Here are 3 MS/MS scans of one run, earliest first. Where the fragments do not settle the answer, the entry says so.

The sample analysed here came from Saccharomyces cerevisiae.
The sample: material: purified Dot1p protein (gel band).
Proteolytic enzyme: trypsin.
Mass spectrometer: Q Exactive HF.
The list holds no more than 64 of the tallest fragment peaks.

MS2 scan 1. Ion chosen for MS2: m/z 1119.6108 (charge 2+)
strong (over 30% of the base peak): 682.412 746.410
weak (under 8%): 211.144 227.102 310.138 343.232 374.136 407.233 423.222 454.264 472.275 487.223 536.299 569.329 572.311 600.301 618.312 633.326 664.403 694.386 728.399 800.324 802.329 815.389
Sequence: unknown

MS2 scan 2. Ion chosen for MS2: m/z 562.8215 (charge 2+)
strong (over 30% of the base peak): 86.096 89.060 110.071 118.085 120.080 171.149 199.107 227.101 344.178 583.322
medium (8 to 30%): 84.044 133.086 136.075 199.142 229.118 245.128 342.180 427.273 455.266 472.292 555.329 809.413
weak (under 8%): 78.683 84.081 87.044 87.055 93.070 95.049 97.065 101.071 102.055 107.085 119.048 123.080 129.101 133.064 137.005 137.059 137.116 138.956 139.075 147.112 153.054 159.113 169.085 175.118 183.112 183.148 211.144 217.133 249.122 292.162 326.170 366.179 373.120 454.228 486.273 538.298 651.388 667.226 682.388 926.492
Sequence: unassigned

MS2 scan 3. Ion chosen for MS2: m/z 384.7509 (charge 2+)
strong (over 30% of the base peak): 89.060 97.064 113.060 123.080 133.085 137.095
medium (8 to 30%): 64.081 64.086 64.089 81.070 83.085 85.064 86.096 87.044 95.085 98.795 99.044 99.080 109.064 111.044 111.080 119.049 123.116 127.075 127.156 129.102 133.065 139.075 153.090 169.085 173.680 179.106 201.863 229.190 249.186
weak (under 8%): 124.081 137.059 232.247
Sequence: unknown